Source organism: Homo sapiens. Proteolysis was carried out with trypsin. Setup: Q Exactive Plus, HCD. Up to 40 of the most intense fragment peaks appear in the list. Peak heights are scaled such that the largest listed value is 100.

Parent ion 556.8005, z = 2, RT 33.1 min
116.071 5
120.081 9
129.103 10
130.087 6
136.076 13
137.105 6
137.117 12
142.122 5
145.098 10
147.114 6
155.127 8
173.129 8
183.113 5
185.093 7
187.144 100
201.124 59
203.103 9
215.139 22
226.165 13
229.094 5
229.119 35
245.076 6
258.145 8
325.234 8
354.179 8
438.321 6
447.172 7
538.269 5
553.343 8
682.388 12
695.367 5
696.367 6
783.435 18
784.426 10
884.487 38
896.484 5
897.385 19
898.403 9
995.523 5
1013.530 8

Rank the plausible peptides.
VETTEDLVAK(+8.01)
Conf.: secure

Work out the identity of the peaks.
201.12: a2+ | 884.49: y8+ | 229.12: b2+ | 783.44: y7+ | 226.17: y2+ | 137.12: y1-H2O+ | 682.39: y6+ | 1013.53: y9+ | 155.13: y1+ | 325.23: y3+ | 553.34: y5+ | 447.17: internal-TTED | 438.32: y4+ | 995.52: y9-H2O+